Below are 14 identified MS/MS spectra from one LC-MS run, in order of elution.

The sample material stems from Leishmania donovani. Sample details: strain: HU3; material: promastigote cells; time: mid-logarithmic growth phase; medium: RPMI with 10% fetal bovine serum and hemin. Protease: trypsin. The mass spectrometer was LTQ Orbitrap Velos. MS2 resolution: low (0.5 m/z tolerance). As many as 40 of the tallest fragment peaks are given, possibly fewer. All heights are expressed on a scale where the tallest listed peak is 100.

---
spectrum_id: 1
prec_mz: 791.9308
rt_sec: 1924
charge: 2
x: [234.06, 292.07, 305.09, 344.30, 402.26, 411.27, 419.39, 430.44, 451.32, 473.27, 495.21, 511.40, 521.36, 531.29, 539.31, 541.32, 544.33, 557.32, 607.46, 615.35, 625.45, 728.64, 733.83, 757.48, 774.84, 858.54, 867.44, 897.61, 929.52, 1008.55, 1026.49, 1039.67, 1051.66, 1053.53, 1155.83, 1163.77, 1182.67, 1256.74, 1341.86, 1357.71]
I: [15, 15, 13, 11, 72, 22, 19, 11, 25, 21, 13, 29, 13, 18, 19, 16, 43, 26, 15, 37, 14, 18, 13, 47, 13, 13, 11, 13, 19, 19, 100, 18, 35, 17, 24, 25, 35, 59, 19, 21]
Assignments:
y2: 234.06
y3: 305.09
y4: 402.26
b4-NH3: 411.27
y5: 473.27
b5-H2O: 539.31
y6: 544.33
b5: 557.32
y7: 615.35
y10: 858.54
b9: 897.61
y11: 929.52
y12-H2O: 1008.55
y12: 1026.49
b11: 1039.67
y14: 1256.74
y15: 1357.71
What it could be:
1. KPTTEPAATAAAAPASK: 0.98

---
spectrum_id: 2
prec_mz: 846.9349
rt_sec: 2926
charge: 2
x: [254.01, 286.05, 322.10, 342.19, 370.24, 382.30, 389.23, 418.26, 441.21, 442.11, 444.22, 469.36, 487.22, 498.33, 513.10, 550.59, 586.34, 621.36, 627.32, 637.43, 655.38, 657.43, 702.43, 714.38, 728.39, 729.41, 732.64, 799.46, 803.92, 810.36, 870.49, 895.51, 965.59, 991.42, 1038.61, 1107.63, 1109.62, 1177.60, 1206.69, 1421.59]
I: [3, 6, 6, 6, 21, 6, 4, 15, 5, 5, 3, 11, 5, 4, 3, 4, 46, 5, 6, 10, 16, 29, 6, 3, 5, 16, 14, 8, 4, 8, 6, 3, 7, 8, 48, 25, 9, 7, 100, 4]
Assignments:
y4: 418.26
b6-H2O: 469.36
b6: 487.22
y6: 586.34
a8: 627.32
b8-H2O: 637.43
b8: 655.38
y7: 657.43
y8: 728.39
y9: 799.46
y10: 870.49
b12: 965.59
y12: 1038.61
b14: 1107.63
y13: 1109.62
y14: 1206.69
What it could be:
1. VSGGGEPAPAAAAAPAPSSK: 0.90

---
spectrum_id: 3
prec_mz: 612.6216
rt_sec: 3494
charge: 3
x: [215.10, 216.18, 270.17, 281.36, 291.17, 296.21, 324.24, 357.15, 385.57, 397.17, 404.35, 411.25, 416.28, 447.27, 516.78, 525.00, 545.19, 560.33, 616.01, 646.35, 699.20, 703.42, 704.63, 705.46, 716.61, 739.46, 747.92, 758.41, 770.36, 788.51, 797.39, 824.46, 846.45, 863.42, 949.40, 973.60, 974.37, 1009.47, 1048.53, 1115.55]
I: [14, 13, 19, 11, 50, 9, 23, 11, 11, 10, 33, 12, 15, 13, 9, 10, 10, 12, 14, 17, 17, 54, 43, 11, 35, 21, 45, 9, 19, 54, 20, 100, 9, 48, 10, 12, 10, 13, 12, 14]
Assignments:
a2 or b4++: 215.10
y3: 291.17
b3-H2O: 324.24
y4: 404.35
b4-H2O: 411.25
y10++: 525.00
y11++: 560.33
y6: 646.35
y7: 703.42
b13++: 716.61
y14++: 747.92
b7-H2O: 770.36
b7 or y15-H2O++: 788.51
y15++: 797.39
y8-NH3: 846.45
y8: 863.42
b9: 973.60
y10: 1048.53
b10-H2O: 1115.55
What it could be:
1. EIVSC[Carbamidomethyl]QAGQC[Carbamidomethyl]GNQIGSK: 0.99

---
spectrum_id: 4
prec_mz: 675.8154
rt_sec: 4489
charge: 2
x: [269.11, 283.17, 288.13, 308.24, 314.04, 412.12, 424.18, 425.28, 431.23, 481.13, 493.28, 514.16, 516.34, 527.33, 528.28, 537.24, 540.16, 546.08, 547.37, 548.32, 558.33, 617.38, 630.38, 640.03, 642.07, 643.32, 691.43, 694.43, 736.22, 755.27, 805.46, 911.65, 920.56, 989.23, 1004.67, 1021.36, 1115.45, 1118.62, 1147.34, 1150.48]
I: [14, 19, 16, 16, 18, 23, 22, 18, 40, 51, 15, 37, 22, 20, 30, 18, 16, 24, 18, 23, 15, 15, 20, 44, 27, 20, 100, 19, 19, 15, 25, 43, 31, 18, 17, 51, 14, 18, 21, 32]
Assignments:
y4: 424.18
b4: 431.23
y5: 481.13
b5-H2O: 528.28
b5: 546.08
y12++: 640.03
b6-H2O: 642.07
y7: 691.43
y8: 805.46
y9: 920.56
y10: 1021.36
b11: 1147.34
y11: 1150.48
What it could be:
1. AEETDNPLGGYGK: 0.99

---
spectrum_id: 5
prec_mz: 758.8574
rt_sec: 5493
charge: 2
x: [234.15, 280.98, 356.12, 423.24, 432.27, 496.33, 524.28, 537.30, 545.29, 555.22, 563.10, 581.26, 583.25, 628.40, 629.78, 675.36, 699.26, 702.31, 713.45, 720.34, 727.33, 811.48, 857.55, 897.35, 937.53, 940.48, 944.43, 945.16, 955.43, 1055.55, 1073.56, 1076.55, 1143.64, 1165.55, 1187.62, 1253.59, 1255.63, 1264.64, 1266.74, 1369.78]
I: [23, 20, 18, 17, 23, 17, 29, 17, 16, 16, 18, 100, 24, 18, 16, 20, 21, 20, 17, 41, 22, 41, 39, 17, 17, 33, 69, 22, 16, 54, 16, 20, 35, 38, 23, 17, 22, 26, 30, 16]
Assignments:
y3: 423.24
y4: 524.28
y9++: 537.30
b7-H2O: 555.22
y5: 581.26
y6-NH3: 727.33
y7: 857.55
y8: 944.43
y9: 1073.56
b12-H2O: 1076.55
y11: 1187.62
What it could be:
1. GNGTGGESIYGTTFR: 0.95

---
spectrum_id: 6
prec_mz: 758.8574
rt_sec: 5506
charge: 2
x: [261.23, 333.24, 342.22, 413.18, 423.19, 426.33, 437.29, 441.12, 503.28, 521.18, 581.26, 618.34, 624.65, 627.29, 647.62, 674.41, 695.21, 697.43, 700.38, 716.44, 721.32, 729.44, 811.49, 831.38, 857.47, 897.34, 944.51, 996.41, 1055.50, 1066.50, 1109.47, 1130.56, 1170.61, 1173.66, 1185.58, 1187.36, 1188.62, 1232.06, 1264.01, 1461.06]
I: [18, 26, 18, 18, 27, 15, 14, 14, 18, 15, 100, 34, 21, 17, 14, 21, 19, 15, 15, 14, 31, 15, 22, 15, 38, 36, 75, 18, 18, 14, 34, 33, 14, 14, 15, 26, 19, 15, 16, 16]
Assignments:
y3: 423.19
y5: 581.26
y14-H2O++: 721.32
y7: 857.47
y8: 944.51
y9-H2O: 1055.50
a12: 1066.50
y10: 1130.56
y11-NH3: 1170.61
What it could be:
1. GNGTGGESIYGTTFR: 0.85

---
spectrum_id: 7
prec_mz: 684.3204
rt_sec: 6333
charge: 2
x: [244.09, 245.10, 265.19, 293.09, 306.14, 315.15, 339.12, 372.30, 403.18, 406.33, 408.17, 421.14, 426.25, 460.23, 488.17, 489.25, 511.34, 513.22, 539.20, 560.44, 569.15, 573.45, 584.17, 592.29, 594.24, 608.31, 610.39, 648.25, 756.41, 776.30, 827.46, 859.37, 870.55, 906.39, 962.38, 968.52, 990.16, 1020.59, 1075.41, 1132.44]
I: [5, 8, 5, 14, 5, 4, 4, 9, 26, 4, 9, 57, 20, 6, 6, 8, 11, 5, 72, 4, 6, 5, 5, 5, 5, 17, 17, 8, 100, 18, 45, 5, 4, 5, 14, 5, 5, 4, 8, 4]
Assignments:
a2: 265.19
b2: 293.09
y4: 489.25
b4: 592.29
y7: 776.30
y8: 962.38
y9: 1075.41
What it could be:
1. YEIWDTAGQER: 0.90

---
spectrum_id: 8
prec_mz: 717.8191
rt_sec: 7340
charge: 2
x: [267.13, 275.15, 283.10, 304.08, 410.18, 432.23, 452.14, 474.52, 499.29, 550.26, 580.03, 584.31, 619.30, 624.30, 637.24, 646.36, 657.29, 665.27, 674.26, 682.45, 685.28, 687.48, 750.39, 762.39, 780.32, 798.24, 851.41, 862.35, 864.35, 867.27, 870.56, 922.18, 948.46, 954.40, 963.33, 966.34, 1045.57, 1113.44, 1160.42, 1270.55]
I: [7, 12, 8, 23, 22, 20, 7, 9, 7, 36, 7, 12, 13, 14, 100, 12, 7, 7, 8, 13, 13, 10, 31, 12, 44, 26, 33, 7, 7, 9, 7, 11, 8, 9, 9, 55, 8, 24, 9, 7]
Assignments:
y2: 275.15
b3-H2O: 304.08
b4-NH3: 452.14
y4: 550.26
b5: 584.31
y5-H2O: 619.30
y5: 637.24
a6: 657.29
y11-H2O++: 665.27
y11++: 674.26
b6: 685.28
y6: 750.39
b7-H2O: 780.32
b7: 798.24
y7: 851.41
b8-H2O: 867.27
y8-H2O: 948.46
y8: 966.34
b9: 1045.57
y9: 1113.44
b10: 1160.42
b11-H2O: 1270.55
What it could be:
1. SSFFDTISC[Carbamidomethyl]DQK: 0.99

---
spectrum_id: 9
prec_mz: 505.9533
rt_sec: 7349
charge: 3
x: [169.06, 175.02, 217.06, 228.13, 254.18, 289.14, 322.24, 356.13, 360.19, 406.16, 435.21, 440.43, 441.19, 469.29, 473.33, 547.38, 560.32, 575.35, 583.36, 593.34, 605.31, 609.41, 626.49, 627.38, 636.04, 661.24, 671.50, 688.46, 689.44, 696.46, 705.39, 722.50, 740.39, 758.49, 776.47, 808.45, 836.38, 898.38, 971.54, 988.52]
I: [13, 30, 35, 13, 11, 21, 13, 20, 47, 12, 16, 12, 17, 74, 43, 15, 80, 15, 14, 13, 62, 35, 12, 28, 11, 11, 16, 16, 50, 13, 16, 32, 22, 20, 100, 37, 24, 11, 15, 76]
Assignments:
b2: 228.13
y3: 289.14
b3: 356.13
y4: 360.19
b4: 469.29
y5: 473.33
y6: 560.32
b12-H2O++: 605.31
b6-H2O: 609.41
b6: 627.38
y13-H2O++: 636.04
y7: 689.44
b7: 740.39
y8: 776.47
What it could be:
1. INQIGTISESIAAAK: 0.99

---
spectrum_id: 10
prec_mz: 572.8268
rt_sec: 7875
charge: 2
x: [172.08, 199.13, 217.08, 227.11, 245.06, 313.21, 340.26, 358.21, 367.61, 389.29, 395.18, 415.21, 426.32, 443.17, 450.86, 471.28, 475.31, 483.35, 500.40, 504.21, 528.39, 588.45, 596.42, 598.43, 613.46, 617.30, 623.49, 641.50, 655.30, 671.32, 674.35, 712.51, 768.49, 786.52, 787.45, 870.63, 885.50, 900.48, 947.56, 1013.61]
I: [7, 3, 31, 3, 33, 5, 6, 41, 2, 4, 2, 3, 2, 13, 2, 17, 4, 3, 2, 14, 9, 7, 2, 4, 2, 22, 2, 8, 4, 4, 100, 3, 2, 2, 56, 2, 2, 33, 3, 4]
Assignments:
a2: 217.08
b2-H2O: 227.11
b2: 245.06
b3-H2O: 340.26
b3: 358.21
y4: 389.29
a4: 443.17
b4: 471.28
a5: 500.40
y5: 504.21
b5: 528.39
y6: 617.30
b6-H2O: 623.49
b6: 641.50
y7: 674.35
y8: 787.45
y9: 900.48
y10: 1013.61
What it could be:
1. MLILGLDNAGK: 0.99
Protein's organism: Leishmania donovani

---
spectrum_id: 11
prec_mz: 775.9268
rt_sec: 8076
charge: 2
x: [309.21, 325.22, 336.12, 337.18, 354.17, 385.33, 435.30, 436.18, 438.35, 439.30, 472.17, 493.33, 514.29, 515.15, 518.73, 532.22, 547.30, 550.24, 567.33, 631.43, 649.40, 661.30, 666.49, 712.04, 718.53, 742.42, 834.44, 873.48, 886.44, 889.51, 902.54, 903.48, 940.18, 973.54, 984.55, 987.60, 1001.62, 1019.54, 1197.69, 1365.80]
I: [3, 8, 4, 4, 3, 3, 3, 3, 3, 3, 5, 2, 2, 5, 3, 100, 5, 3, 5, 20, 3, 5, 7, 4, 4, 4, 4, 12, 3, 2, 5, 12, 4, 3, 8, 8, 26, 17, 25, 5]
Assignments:
b4-H2O: 336.12
b4-NH3: 337.18
b4: 354.17
y3: 435.30
y4-H2O: 514.29
y4: 532.22
b6-NH3: 547.30
y5: 631.43
b7-NH3: 661.30
y13++: 712.04
y6-H2O: 742.42
y7: 873.48
b9-H2O: 902.54
b9-NH3: 903.48
y8: 987.60
b10-H2O: 1001.62
b10: 1019.54
y10: 1197.69
y12: 1365.80
What it could be:
1. QGPAPLNLEVPPYR: 0.99
Protein's organism: Leishmania donovani

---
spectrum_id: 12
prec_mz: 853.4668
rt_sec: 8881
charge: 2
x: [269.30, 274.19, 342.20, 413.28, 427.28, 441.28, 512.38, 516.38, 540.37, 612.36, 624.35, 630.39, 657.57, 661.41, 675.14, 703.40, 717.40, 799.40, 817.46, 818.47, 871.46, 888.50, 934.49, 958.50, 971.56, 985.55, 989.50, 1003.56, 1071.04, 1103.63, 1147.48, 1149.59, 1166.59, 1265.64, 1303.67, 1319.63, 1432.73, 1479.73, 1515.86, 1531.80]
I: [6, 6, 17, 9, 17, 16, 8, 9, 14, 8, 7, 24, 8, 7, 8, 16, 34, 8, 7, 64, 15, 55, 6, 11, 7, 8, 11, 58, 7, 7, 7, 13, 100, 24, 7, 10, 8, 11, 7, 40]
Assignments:
y2: 274.19
b3: 342.20
a4: 413.28
b4: 441.28
a5: 512.38
y4: 516.38
b5: 540.37
y5-H2O: 612.36
y11-H2O++: 624.35
y5: 630.39
b6: 703.40
y6: 717.40
b7-H2O: 799.40
b7: 817.46
y7: 818.47
b8-NH3 or y8-H2O: 871.46
b8: 888.50
b9-H2O: 971.56
y9-H2O: 985.55
b9: 989.50
y9: 1003.56
y10-NH3: 1149.59
y10: 1166.59
y11: 1265.64
b12: 1319.63
b13: 1432.73
y13: 1479.73
b14: 1531.80
What it could be:
1. LLDVVYNATSNELVR: 0.99

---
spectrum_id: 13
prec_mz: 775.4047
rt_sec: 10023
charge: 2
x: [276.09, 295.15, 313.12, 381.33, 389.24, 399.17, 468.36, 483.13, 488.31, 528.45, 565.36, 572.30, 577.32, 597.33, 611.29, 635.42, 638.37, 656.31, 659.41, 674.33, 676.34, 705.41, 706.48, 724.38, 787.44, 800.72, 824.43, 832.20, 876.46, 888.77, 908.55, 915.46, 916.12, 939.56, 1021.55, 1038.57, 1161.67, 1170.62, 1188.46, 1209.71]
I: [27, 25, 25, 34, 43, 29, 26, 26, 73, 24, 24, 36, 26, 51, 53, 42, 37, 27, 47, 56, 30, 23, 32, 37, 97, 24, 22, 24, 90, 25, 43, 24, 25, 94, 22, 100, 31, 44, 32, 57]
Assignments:
y2: 276.09
y3: 389.24
y4: 488.31
y5: 635.42
y12++: 638.37
b6-H2O: 656.31
b6: 674.33
y6: 706.48
b7: 787.44
y8: 876.46
b9: 915.46
b11: 1161.67
What it could be:
1. [Gln->pyro-Glu]-QYSPSQIGAFVLEK: 0.99

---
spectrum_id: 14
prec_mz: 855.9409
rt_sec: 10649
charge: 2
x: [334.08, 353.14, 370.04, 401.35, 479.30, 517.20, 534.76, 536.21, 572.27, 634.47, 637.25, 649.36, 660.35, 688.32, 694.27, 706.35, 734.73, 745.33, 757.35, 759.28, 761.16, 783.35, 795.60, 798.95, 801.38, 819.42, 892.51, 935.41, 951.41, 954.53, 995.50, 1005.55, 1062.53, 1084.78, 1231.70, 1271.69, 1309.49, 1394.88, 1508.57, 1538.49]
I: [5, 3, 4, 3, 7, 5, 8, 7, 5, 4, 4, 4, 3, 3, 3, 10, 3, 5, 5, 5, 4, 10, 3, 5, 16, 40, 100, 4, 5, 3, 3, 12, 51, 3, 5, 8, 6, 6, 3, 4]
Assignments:
b3: 334.08
y5-H2O: 517.20
b5: 536.21
b6: 649.36
b7-H2O: 688.32
b7: 706.35
y7: 795.60
b8-H2O: 801.38
b8: 819.42
y8: 892.51
y9: 1005.55
y10: 1062.53
What it could be:
1. DFADSLGIPFLETSAK: 0.90